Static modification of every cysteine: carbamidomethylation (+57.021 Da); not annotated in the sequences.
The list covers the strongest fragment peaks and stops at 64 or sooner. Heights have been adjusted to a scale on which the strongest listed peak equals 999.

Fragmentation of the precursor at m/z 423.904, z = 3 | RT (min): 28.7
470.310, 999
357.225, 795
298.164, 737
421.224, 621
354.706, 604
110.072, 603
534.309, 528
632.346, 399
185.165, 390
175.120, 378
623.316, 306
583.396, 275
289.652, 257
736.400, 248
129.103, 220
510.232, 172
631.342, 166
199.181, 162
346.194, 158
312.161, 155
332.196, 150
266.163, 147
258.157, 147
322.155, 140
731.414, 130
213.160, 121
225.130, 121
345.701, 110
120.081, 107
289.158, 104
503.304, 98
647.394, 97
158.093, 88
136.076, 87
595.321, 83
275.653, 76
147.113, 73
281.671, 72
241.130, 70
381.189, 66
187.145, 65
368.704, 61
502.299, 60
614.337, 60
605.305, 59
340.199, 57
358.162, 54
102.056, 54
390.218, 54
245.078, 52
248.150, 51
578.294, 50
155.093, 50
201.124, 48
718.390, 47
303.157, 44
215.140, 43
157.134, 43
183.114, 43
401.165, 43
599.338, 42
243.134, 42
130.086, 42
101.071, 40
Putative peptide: HKDELLIVM(+15.99)R - 0.99
Modified residues: oxidation on M9
Monoisotopic mass: 1268.6911 Da
Explained intensity: 54%
Backbone bonds with an ion: 8 of 9
Organism: Gibberella zeae
Annotation:
y1	175.120
y2	322.155
y3	421.224
y4	534.309
y5	647.394
b2	266.163
b3	381.189
b4	510.232
b5	623.316
b5²⁺	312.161
b6	736.400
b6²⁺	368.704
y1-NH3	158.093
y2-CH4SO	258.157
y3-CH4SO	357.225
y4-CH4SO	470.310
y5-CH4SO	583.396
b2-H2O	248.150
b5-H2O	605.305
b5-H2O²⁺	303.157
b6-H2O	718.390
a5	595.321
internal-DEL	358.162
immonium E	102.056
immonium H	110.072

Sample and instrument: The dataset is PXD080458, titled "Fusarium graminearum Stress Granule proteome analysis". The specimen is from Fusarium graminearum. Recorded for this sample: extract: stress granule-enriched fraction. Protease used: trypsin. The experiment used Q Exactive as its mass spectrometer.